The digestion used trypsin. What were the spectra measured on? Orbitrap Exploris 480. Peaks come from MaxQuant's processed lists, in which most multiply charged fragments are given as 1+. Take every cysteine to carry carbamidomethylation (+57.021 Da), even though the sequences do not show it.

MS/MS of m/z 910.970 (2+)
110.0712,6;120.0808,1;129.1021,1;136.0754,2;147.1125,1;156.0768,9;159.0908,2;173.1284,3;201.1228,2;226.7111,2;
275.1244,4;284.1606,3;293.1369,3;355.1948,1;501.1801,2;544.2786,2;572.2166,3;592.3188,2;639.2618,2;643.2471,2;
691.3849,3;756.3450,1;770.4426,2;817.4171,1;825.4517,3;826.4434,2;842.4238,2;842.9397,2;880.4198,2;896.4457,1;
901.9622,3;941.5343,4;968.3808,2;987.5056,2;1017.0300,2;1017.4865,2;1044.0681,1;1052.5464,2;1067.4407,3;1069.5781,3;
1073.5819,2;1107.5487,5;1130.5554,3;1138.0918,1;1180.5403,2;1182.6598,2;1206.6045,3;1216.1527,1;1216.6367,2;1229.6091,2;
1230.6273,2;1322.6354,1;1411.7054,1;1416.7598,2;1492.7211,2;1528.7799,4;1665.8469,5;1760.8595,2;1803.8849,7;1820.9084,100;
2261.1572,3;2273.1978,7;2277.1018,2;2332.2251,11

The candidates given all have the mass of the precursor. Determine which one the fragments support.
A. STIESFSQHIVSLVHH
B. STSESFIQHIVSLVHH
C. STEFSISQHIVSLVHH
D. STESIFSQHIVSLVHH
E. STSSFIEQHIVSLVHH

Which one? B, STSESFIQHIVSLVHH. Matched fragment ions of the b and y series: 11 for A, 14 for B, 11 for C, 12 for D and 11 for E.

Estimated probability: 0.99
Peak assignments:
110.0712 imm H
120.0808 imm F
156.0768 y1
275.1244 y2-H2O
293.1369 y2
592.3188 y5
639.2618 b6
691.3849 y6
880.4198 b8
901.9622 prec-H2O²⁺
941.5343 y8
1052.5464 y9-NH3
1069.5781 y9
1130.5554 b10
1182.6598 y10
1229.6091 b11
1411.7054 b13-H2O
1416.7598 y12
1528.7799 b14
1665.8469 b15